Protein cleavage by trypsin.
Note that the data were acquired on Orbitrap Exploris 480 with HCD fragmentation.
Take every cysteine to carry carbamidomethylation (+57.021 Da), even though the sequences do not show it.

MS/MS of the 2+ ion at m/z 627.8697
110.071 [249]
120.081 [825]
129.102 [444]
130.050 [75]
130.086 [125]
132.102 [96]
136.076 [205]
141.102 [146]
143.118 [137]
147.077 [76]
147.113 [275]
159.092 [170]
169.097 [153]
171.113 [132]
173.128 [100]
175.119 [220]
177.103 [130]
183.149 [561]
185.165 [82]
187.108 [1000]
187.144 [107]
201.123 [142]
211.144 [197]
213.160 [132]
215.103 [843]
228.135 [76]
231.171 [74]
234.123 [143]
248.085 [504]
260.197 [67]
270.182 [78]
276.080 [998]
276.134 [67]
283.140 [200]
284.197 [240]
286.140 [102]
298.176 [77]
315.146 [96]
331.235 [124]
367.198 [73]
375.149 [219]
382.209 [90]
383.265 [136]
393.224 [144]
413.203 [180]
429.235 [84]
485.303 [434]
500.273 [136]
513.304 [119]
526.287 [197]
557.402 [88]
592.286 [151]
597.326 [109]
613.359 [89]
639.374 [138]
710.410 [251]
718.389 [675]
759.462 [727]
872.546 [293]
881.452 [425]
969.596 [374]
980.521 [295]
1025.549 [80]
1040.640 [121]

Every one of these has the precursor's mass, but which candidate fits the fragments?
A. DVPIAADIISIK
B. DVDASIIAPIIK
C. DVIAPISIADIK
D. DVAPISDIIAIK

Result: D, DVAPISDIIAIK. Count the b and y ions that match: 5 for A, 4 for B, 5 for C and 11 for D.

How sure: confident
Fragment assignments: 187.108 a2, 215.103 b2, 759.462 y7, 129.102 y1-H2O, 485.303 y9++, 969.596 y9, 872.546 y8, 147.113 y1, 526.287 internal PISDI, 413.203 internal PISD, 639.374 internal PISDII, 130.086 y1-NH3, 331.235 y3, 1040.640 y10, 286.140 b3, 557.402 y5, 429.235 internal ISDI, 298.176 internal PIS, 260.197 y2